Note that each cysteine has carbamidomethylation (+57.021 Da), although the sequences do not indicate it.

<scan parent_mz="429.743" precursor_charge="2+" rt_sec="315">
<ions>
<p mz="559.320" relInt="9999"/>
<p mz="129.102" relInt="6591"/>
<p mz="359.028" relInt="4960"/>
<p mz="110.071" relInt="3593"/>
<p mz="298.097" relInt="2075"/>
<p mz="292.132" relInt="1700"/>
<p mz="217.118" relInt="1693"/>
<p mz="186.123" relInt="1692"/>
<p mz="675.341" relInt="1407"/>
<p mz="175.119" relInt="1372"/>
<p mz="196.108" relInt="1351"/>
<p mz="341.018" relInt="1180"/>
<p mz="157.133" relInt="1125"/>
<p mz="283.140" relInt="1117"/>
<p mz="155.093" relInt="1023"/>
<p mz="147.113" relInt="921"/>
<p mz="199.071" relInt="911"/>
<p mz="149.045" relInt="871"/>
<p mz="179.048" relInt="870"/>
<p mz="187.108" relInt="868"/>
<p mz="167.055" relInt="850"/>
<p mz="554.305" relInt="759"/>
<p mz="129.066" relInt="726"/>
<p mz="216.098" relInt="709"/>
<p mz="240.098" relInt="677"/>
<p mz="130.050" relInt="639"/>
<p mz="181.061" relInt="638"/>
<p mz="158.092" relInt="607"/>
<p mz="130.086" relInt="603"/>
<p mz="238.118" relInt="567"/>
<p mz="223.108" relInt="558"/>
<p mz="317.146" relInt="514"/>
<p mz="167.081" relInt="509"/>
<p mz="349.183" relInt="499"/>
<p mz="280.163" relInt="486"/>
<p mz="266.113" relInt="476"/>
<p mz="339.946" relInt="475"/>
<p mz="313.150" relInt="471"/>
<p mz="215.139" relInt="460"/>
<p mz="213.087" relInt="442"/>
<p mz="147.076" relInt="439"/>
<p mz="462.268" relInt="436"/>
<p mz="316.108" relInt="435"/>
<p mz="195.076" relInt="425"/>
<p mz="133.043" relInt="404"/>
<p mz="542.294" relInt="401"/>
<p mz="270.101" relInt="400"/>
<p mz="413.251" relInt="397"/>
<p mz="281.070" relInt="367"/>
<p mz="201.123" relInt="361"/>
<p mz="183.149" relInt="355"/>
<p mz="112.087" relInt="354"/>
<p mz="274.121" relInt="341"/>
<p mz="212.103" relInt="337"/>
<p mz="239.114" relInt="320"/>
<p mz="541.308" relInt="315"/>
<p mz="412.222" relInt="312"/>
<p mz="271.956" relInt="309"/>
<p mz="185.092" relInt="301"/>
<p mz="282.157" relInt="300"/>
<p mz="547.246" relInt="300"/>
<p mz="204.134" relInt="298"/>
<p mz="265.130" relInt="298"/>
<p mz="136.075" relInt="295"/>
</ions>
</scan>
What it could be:
#1 NGKPISSR: very strong
Intensity explained: 24%; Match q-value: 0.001; Protein match: ATP-dependent 6-phosphofructokinase, liver type (PFKL, A1A4J1); Organism: Bos taurus; Order not fixed by the main ion series: N1-K3
Peak annotations:
- imm(R-NH3), 112.087
- y1-NH3, 158.092
- y1, 175.119
- y5++, 280.163
- b3-H2O, 282.157
- b3-NH3, 283.140
- y3, 349.183
- y4, 462.268
- y5-H2O, 541.308
- y5-NH3, 542.294
- y5, 559.320

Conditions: The sample comes from Bos taurus. Sample details: material: rod outer segment membranes. Protease: trypsin. The measurements used Orbitrap Exploris 480 as the mass spectrometer and HCD for fragmentation.